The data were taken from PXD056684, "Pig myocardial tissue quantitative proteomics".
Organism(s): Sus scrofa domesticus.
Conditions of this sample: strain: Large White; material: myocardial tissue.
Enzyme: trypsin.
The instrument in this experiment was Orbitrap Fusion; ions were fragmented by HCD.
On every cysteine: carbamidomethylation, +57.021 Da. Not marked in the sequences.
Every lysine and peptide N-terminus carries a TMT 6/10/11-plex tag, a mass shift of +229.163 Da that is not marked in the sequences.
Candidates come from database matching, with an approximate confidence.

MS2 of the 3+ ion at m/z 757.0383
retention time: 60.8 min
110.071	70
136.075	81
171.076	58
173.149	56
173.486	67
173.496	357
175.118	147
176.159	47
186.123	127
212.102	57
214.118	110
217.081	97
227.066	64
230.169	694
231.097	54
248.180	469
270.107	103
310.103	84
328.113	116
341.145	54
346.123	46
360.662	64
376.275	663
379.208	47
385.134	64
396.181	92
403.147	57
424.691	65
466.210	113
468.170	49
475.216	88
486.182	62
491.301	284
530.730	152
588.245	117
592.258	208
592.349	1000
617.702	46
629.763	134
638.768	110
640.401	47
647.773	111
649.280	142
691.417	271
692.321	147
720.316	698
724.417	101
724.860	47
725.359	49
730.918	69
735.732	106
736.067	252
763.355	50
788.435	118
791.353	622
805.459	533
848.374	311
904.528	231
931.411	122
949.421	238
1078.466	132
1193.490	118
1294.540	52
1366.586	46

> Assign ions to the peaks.
376.275 (y1 +K), 491.301 (y2 +D), 592.349 (y3 +T), 691.417 (y4 +V), 805.459 (y5 +N), 904.528 (y6 +V), 592.258 (b3 +SCD), 649.280 (b4 +G), 720.316 (b5 +A), 791.353 (b6 +A), 848.374 (b7 +G), 949.421 (b8 +T), 1078.466 (b9 +E), 1193.490 (b10 +D), 1294.540 (b11 +T), 788.435 (y5-NH3), 931.411 (b8-H2O), 692.321 (a5), 763.355 (a6), 186.123 (int. VN-CO), 214.118 (int. VN), 217.081 (int. DT), 231.097 (int. TE), 328.113 (int. TED-H2O), 346.123 (int. TED), 403.147 (int. GTED), 230.169 (whole tag)

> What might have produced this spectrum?
1) SCDGAAGTEDTAVNVTDK	99%

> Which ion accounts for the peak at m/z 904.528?
At m/z 904.528: y6, corresponding to the last 6 residues (VNVTDK), charge 1+.

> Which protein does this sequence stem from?
KN motif and ankyrin repeat domain-containing protein 2 (KANK2, A0A4X1VJ09), residues 411 to 428 (shared; other genes: 5).